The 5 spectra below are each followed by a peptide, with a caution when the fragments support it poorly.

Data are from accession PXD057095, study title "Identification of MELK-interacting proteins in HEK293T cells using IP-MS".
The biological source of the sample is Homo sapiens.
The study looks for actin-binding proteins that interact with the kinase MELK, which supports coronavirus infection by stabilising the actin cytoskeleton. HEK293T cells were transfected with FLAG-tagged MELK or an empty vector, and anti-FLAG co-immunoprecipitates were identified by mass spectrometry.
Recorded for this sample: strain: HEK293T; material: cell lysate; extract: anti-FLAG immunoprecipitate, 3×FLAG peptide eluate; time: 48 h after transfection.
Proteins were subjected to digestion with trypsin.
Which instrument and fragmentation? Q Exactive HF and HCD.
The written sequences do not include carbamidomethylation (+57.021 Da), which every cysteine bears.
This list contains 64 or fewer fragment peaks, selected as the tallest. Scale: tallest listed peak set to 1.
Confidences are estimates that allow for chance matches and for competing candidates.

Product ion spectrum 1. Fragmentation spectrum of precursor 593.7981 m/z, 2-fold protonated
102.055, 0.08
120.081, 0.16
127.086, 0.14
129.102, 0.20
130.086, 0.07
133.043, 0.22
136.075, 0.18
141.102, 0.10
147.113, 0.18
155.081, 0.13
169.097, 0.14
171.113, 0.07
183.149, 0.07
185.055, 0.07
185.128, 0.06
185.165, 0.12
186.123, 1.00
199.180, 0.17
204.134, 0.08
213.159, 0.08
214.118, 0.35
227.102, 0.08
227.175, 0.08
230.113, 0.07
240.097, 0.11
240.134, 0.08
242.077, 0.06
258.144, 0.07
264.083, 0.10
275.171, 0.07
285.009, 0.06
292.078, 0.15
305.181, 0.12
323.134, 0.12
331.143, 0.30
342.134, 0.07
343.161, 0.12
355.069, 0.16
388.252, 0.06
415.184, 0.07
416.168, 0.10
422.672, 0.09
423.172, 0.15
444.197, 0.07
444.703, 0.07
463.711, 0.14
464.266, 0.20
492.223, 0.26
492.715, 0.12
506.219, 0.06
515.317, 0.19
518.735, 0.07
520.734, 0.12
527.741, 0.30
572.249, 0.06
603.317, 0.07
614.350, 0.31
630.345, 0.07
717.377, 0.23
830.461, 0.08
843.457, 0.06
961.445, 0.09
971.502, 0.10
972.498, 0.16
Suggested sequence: DSGPLSDPITGK
Estimated confidence: 99%
Mods: none
Calculated mass: 1185.5877 Da
Backbone bonds with an ion: 7 of 11
What each peak is:
102.055, 0.08 [?]
120.081, 0.16 [?]
127.086, 0.14 [?]
129.102, 0.20 [y1-H2O]
130.086, 0.07 [y1-NH3]
133.043, 0.22 [?]
136.075, 0.18 [?]
141.102, 0.10 [?]
147.113, 0.18 [y1]
155.081, 0.13 [?]
169.097, 0.14 [?]
171.113, 0.07 [?]
183.149, 0.07 [?]
185.055, 0.07 [b2-H2O]
185.128, 0.06 [?]
185.165, 0.12 [?]
186.123, 1.00 [y2-H2O]
199.180, 0.17 [?]
204.134, 0.08 [y2]
213.159, 0.08 [?]
214.118, 0.35 [?]
227.102, 0.08 [?]
227.175, 0.08 [?]
230.113, 0.07 [?]
240.097, 0.11 [?]
240.134, 0.08 [?]
242.077, 0.06 [b3-H2O]
258.144, 0.07 [?]
264.083, 0.10 [?]
275.171, 0.07 [?]
285.009, 0.06 [?]
292.078, 0.15 [?]
305.181, 0.12 [y3]
323.134, 0.12 [?]
331.143, 0.30 [?]
342.134, 0.07 [?]
343.161, 0.12 [?]
355.069, 0.16 [?]
388.252, 0.06 [?]
415.184, 0.07 [?]
416.168, 0.10 [?]
422.672, 0.09 [?]
423.172, 0.15 [?]
444.197, 0.07 [?]
444.703, 0.07 [?]
463.711, 0.14 [?]
464.266, 0.20 [?]
492.223, 0.26 [?]
492.715, 0.12 [?]
506.219, 0.06 [?]
515.317, 0.19 [y5]
518.735, 0.07 [?]
520.734, 0.12 [?]
527.741, 0.30 [?]
572.249, 0.06 [?]
603.317, 0.07 [?]
614.350, 0.31 [?]
630.345, 0.07 [y6]
717.377, 0.23 [y7]
830.461, 0.08 [y8]
843.457, 0.06 [?]
961.445, 0.09 [?]
971.502, 0.10 [?]
972.498, 0.16 [?]

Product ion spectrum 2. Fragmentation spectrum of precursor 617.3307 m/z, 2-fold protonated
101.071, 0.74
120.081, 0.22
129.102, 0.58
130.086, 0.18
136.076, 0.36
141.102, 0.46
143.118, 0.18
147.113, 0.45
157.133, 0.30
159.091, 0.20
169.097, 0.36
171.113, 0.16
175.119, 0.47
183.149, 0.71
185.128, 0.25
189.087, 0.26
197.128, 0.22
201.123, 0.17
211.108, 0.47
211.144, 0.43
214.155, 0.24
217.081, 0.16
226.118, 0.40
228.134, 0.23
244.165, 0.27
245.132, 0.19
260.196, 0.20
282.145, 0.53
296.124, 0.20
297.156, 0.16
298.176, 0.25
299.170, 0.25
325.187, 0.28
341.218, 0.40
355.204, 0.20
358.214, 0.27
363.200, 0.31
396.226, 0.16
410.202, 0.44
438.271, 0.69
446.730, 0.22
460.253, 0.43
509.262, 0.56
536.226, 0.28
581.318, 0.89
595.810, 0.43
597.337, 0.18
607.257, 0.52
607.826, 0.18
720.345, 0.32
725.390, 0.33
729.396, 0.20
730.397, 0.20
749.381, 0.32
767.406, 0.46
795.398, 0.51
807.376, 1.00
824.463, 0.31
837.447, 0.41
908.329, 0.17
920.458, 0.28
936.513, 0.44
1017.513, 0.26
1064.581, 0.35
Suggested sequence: LD[Dehydrated]AQVQELHAK
Estimated confidence: 90%
Mods: dehydration on D2
Calculated mass: 1232.6513 Da
Backbone bonds with an ion: 7 of 10
What each peak is:
101.071, 0.74 [immonium Q]
120.081, 0.22 [?]
129.102, 0.58 [y1-H2O]
130.086, 0.18 [y1-NH3]
136.076, 0.36 [?]
141.102, 0.46 [?]
143.118, 0.18 [?]
147.113, 0.45 [y1]
157.133, 0.30 [?]
159.091, 0.20 [?]
169.097, 0.36 [?]
171.113, 0.16 [?]
175.119, 0.47 [?]
183.149, 0.71 [?]
185.128, 0.25 [?]
189.087, 0.26 [?]
197.128, 0.22 [?]
201.123, 0.17 [y2-NH3]
211.108, 0.47 [b2]
211.144, 0.43 [?]
214.155, 0.24 [?]
217.081, 0.16 [?]
226.118, 0.40 [?]
228.134, 0.23 [?]
244.165, 0.27 [?]
245.132, 0.19 [?]
260.196, 0.20 [?]
282.145, 0.53 [b3]
296.124, 0.20 [?]
297.156, 0.16 [?]
298.176, 0.25 [?]
299.170, 0.25 [y5²⁺]
325.187, 0.28 [?]
341.218, 0.40 [?]
355.204, 0.20 [y3]
358.214, 0.27 [?]
363.200, 0.31 [y6²⁺]
396.226, 0.16 [?]
410.202, 0.44 [b4]
438.271, 0.69 [?]
446.730, 0.22 [?]
460.253, 0.43 [?]
509.262, 0.56 [?]
536.226, 0.28 [?]
581.318, 0.89 [?]
595.810, 0.43 [?]
597.337, 0.18 [y5]
607.257, 0.52 [?]
607.826, 0.18 [?]
720.345, 0.32 [?]
725.390, 0.33 [y6]
729.396, 0.20 [?]
730.397, 0.20 [?]
749.381, 0.32 [?]
767.406, 0.46 [?]
795.398, 0.51 [?]
807.376, 1.00 [?]
824.463, 0.31 [y7]
837.447, 0.41 [?]
908.329, 0.17 [?]
920.458, 0.28 [?]
936.513, 0.44 [?]
1017.513, 0.26 [?]
1064.581, 0.35 [?]

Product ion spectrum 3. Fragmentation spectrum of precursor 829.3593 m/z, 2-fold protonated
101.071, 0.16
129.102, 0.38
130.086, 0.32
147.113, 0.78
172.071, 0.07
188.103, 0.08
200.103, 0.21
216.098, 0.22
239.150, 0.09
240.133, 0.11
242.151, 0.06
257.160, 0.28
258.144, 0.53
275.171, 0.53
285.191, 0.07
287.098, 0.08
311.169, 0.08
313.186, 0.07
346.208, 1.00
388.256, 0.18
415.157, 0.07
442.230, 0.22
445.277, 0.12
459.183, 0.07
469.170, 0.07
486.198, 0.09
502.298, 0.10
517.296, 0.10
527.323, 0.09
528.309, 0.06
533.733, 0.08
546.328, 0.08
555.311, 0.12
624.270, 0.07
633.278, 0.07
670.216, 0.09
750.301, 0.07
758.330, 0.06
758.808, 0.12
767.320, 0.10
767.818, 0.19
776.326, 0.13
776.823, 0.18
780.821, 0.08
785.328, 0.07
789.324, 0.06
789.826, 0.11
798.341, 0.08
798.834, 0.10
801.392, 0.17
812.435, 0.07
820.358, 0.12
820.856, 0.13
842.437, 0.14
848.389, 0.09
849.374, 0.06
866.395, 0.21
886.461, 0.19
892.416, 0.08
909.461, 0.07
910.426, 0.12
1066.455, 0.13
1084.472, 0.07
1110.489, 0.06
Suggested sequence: NTDQASMPENTVAQK and an aluminium ion in place of three protons (+23.958 Da), position not fixed by the fragments
Estimated confidence: 90%
What each peak is:
101.071, 0.16 [immonium Q]
129.102, 0.38 [y1-H2O]
130.086, 0.32 [y1-NH3]
147.113, 0.78 [y1]
172.071, 0.07 [?]
188.103, 0.08 [a2]
200.103, 0.21 [internal QA]
216.098, 0.22 [b2]
239.150, 0.09 [?]
240.133, 0.11 [?]
242.151, 0.06 [?]
257.160, 0.28 [y2-H2O]
258.144, 0.53 [y2-NH3]
275.171, 0.53 [y2]
285.191, 0.07 [?]
287.098, 0.08 [?]
311.169, 0.08 [?]
313.186, 0.07 [?]
346.208, 1.00 [y3]
388.256, 0.18 [?]
415.157, 0.07 [?]
442.230, 0.22 [?]
445.277, 0.12 [y4]
459.183, 0.07 [b4]
469.170, 0.07 [?]
486.198, 0.09 [?]
502.298, 0.10 [?]
517.296, 0.10 [?]
527.323, 0.09 [?]
528.309, 0.06 [y5-H2O]
533.733, 0.08 [?]
546.328, 0.08 [y5]
555.311, 0.12 [?]
624.270, 0.07 [?]
633.278, 0.07 [?]
670.216, 0.09 [?]
750.301, 0.07 [?]
758.330, 0.06 [?]
758.808, 0.12 [?]
767.320, 0.10 [?]
767.818, 0.19 [?]
776.326, 0.13 [?]
776.823, 0.18 [?]
780.821, 0.08 [?]
785.328, 0.07 [?]
789.324, 0.06 [?]
789.826, 0.11 [?]
798.341, 0.08 [?]
798.834, 0.10 [?]
801.392, 0.17 [?]
812.435, 0.07 [?]
820.358, 0.12 [parent-H2O²⁺]
820.856, 0.13 [parent-H2O²⁺ iso1]
842.437, 0.14 [?]
848.389, 0.09 [?]
849.374, 0.06 [?]
866.395, 0.21 [?]
886.461, 0.19 [?]
892.416, 0.08 [y8-H2O]
909.461, 0.07 [?]
910.426, 0.12 [y8]
1066.455, 0.13 [?]
1084.472, 0.07 [?]
1110.489, 0.06 [y10-H2O]

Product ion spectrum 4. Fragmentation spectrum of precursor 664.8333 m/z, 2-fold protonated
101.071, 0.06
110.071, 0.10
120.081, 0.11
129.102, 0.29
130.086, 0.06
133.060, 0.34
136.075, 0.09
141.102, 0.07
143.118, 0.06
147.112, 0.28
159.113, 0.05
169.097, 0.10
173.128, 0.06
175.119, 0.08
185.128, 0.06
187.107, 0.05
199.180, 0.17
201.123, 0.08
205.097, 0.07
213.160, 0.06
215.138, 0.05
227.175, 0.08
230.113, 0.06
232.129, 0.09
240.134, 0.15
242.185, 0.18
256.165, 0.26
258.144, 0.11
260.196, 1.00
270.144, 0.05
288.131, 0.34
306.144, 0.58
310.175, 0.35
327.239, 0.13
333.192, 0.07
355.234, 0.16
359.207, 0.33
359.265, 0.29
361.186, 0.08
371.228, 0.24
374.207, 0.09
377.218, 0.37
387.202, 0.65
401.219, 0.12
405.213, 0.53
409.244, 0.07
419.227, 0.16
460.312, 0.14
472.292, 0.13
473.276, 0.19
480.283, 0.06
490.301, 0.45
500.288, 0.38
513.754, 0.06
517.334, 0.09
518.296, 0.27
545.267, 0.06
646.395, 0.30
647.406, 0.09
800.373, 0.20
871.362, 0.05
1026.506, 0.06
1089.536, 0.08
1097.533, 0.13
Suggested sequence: LINYHQEQAVN
Estimated confidence: 30%
What each peak is:
101.071, 0.06 [immonium Q]
110.071, 0.10 [immonium H]
120.081, 0.11 [?]
129.102, 0.29 [?]
130.086, 0.06 [?]
133.060, 0.34 [y1]
136.075, 0.09 [immonium Y]
141.102, 0.07 [?]
143.118, 0.06 [?]
147.112, 0.28 [?]
159.113, 0.05 [?]
169.097, 0.10 [?]
173.128, 0.06 [?]
175.119, 0.08 [?]
185.128, 0.06 [?]
187.107, 0.05 [?]
199.180, 0.17 [a2]
201.123, 0.08 [?]
205.097, 0.07 [?]
213.160, 0.06 [?]
215.138, 0.05 [?]
227.175, 0.08 [b2]
230.113, 0.06 [?]
232.129, 0.09 [y2]
240.134, 0.15 [?]
242.185, 0.18 [?]
256.165, 0.26 [?]
258.144, 0.11 [?]
260.196, 1.00 [?]
270.144, 0.05 [?]
288.131, 0.34 [?]
306.144, 0.58 [?]
310.175, 0.35 [?]
327.239, 0.13 [?]
333.192, 0.07 [?]
355.234, 0.16 [?]
359.207, 0.33 [?]
359.265, 0.29 [?]
361.186, 0.08 [?]
371.228, 0.24 [?]
374.207, 0.09 [?]
377.218, 0.37 [?]
387.202, 0.65 [?]
401.219, 0.12 [?]
405.213, 0.53 [?]
409.244, 0.07 [?]
419.227, 0.16 [?]
460.312, 0.14 [?]
472.292, 0.13 [?]
473.276, 0.19 [?]
480.283, 0.06 [?]
490.301, 0.45 [?]
500.288, 0.38 [?]
513.754, 0.06 [b8²⁺]
517.334, 0.09 [?]
518.296, 0.27 [?]
545.267, 0.06 [?]
646.395, 0.30 [?]
647.406, 0.09 [?]
800.373, 0.20 [?]
871.362, 0.05 [?]
1026.506, 0.06 [b8]
1089.536, 0.08 [?]
1097.533, 0.13 [b9]

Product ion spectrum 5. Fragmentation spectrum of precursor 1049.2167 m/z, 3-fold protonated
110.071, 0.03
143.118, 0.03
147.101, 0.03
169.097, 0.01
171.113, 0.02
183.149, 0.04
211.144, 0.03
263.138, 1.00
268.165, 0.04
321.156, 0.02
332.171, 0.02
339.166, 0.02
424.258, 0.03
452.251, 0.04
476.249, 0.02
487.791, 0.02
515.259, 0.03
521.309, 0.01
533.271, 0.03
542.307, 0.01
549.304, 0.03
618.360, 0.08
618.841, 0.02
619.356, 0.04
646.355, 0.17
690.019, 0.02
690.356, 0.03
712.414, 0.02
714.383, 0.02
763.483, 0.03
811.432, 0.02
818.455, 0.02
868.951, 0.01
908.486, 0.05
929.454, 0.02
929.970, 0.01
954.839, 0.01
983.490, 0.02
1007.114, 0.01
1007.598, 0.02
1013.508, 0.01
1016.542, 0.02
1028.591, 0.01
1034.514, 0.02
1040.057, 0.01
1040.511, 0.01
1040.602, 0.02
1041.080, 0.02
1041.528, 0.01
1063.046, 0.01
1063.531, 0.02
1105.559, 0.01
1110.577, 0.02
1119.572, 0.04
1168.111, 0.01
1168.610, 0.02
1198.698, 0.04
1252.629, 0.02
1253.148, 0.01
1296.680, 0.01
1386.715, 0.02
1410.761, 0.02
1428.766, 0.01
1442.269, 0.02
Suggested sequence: AVPIPPHPIYIPPSMM[Oxidation]EHTLPPPPSGLPF
Estimated confidence: 45%
Next best: AVPIPPHPIYIPPSM[Oxidation]MEHTLPPPPSGLPF (confidence 40%)
The site of the modification is ambiguous.
What each peak is (first sequence):
110.071, 0.03 [immonium H]
143.118, 0.03 [a2]
147.101, 0.03 [?]
169.097, 0.01 [?]
171.113, 0.02 [b2]
183.149, 0.04 [internal PI-CO]
211.144, 0.03 [internal PI]
263.138, 1.00 [y2]
268.165, 0.04 [b3]
321.156, 0.02 [?]
332.171, 0.02 [internal PPH]
339.166, 0.02 [internal PPSG]
424.258, 0.03 [?]
452.251, 0.04 [internal PPSGL]
476.249, 0.02 [internal PPPPS]
487.791, 0.02 [?]
515.259, 0.03 [?]
521.309, 0.01 [?]
533.271, 0.03 [internal PPPPSG]
542.307, 0.01 [internal PIPPH]
549.304, 0.03 [internal PPPSGL]
618.360, 0.08 [?]
618.841, 0.02 [?]
619.356, 0.04 [?]
646.355, 0.17 [?]
690.019, 0.02 [?]
690.356, 0.03 [?]
712.414, 0.02 [b7]
714.383, 0.02 [y7]
763.483, 0.03 [?]
811.432, 0.02 [y8]
818.455, 0.02 [?]
868.951, 0.01 [?]
908.486, 0.05 [y9]
929.454, 0.02 [?]
929.970, 0.01 [?]
954.839, 0.01 [?]
983.490, 0.02 [?]
1007.114, 0.01 [?]
1007.598, 0.02 [?]
1013.508, 0.01 [?]
1016.542, 0.02 [?]
1028.591, 0.01 [?]
1034.514, 0.02 [?]
1040.057, 0.01 [?]
1040.511, 0.01 [?]
1040.602, 0.02 [?]
1041.080, 0.02 [?]
1041.528, 0.01 [?]
1063.046, 0.01 [b19²⁺]
1063.531, 0.02 [?]
1105.559, 0.01 [?]
1110.577, 0.02 [b20-H2O²⁺]
1119.572, 0.04 [b20²⁺]
1168.111, 0.01 [b21²⁺]
1168.610, 0.02 [b21²⁺ iso1]
1198.698, 0.04 [b11]
1252.629, 0.02 [?]
1253.148, 0.01 [?]
1296.680, 0.01 [?]
1386.715, 0.02 [?]
1410.761, 0.02 [?]
1428.766, 0.01 [?]
1442.269, 0.02 [b27²⁺]